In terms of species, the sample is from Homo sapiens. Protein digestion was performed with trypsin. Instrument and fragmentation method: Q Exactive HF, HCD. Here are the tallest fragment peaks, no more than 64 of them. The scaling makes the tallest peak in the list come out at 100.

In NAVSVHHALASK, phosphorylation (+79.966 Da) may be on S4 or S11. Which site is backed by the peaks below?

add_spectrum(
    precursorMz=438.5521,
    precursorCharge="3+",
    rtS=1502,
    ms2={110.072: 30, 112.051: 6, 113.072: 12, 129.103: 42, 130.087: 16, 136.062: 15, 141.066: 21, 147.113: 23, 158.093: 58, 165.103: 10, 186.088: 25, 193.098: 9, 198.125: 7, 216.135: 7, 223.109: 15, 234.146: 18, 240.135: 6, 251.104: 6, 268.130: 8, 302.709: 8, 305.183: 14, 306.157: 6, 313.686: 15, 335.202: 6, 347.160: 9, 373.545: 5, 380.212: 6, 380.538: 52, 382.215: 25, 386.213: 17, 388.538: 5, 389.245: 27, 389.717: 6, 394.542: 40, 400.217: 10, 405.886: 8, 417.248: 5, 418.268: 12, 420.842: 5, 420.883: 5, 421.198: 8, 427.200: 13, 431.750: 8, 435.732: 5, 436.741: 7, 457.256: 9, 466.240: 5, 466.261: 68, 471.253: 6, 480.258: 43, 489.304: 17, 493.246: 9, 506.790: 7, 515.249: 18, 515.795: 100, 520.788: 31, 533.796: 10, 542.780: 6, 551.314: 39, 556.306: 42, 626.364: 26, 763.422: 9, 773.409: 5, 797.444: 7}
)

Modification site S4, peptide NAVS(ph)VHHALASK. S4, not S11, is consistent with y2 at 234.146, y7^2+ at 382.215 and y6 at 626.364.

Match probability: 0.99
Annotation:
147.113 y1
234.146 y2
305.183 y3
418.268 y4
489.304 y5
626.364 y6
313.686 y6^2+
763.422 y7
382.215 y7^2+
431.750 y8^2+
515.249 y9^2+
186.088 b2
129.103 y1-H2O
130.087 y1-NH3
216.135 y2-H2O
466.261 y9-H3PO4^2+
515.795 y10-H3PO4^2+
551.314 y11-H3PO4^2+
268.130 b3-NH3
158.093 a2
110.072 immonium H